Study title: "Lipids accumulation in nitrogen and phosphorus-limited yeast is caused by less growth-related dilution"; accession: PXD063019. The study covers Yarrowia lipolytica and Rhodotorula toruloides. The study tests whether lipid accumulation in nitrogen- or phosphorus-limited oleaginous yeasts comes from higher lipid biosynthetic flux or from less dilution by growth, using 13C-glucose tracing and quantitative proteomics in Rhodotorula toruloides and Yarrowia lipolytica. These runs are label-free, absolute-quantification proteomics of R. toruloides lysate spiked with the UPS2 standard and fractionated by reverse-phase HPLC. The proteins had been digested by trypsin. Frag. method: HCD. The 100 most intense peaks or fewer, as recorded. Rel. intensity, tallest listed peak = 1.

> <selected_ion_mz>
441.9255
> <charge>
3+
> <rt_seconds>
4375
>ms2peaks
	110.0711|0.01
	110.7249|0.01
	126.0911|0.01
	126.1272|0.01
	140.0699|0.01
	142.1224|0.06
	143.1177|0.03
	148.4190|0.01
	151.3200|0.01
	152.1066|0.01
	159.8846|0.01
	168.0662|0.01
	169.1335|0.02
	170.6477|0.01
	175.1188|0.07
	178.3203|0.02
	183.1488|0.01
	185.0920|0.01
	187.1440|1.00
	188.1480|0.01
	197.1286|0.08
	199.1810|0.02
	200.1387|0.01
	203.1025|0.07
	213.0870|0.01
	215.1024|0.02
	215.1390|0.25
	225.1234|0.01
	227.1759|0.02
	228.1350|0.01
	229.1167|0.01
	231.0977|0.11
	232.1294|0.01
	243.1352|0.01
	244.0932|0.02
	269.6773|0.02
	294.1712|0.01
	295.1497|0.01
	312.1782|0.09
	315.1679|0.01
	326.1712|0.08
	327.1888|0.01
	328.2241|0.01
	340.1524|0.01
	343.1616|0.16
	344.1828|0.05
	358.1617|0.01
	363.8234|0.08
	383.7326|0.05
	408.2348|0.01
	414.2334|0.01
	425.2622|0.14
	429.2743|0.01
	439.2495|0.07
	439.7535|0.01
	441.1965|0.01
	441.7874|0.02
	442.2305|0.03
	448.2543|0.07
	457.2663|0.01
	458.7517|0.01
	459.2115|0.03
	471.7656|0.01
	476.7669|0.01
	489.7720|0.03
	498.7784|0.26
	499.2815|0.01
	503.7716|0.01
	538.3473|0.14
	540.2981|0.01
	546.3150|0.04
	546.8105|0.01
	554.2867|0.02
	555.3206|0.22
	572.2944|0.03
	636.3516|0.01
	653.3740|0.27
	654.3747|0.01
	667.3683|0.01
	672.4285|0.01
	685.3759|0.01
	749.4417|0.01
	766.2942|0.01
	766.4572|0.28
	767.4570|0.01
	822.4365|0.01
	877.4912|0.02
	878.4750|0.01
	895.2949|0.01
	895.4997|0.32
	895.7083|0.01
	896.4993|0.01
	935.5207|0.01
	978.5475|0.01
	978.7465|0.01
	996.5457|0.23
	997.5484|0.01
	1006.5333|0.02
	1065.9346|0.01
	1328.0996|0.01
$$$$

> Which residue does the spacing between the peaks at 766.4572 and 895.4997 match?
For a gap of 129.0425, the match is glutamate (E), with residue mass 129.0426.

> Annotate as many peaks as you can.
175.1188 is y1 +R | 312.1782 is y2 +H | 425.2622 is y3 +L | 538.3473 is y4 +I | 269.6773 is y4²⁺ | 653.3740 is y5 +D | 327.1888 is y5²⁺ | 766.4572 is y6 +L | 383.7326 is y6²⁺ | 895.4997 is y7 +E | 448.2543 is y7²⁺ | 996.5457 is y8 +T | 498.7784 is y8²⁺ | 555.3206 is y9²⁺ +I | 215.1390 is b2 +TI | 328.2241 is b3 +I | 429.2743 is b4 +T | 295.1497 is y2-NH3 | 408.2348 is y3-NH3 | 636.3516 is y5-NH3 | 877.4912 is y7-H2O | 878.4750 is y7-NH3 | 439.2495 is y7-H2O²⁺ | 489.7720 is y8-H2O²⁺ | 546.3150 is y9-H2O²⁺ | 197.1286 is b2-H2O | 540.2981 is b5-H2O | 187.1440 is a2 | 199.1810 is II-CO internal | 203.1025 is TE-CO internal | 213.0870 is TE-H2O internal | 225.1234 is EL-H2O internal | 227.1759 is II internal | 229.1167 is LD internal | 231.0977 is TE internal | 243.1352 is EL internal | 326.1712 is ITE-H2O internal | 340.1524 is ELD-H2O internal | 344.1828 is ITE internal | 358.1617 is ELD internal | 457.2663 is IITE internal | 459.2115 is TELD internal | 110.0711 is immonium H | 188.1480 is a2 M+1 | 439.7535 is y7-H2O²⁺ M+1 | 499.2815 is y8²⁺ M+1 | 654.3747 is y5 M+1 | 767.4570 is y6 M+1 | 896.4993 is y7 M+1 | 997.5484 is y8 M+1

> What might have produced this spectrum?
{"TIITELDILHR": "99%"}

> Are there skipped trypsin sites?
No, none.

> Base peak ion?
m/z 187.1440, ion a2, the first 2 residues (TI), charge 1+, minus CO.

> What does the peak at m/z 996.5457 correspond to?
m/z 996.5457 is assigned as y8, that is, the last 8 residues (TELDILHR), charge 1+.

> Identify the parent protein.
mitogen-activated protein kinase kinase (Rt10032_c09g4050, A0A511KI36, Rhodotorula toruloides), residues 435 to 445; number of other genes with the same peptide: 3.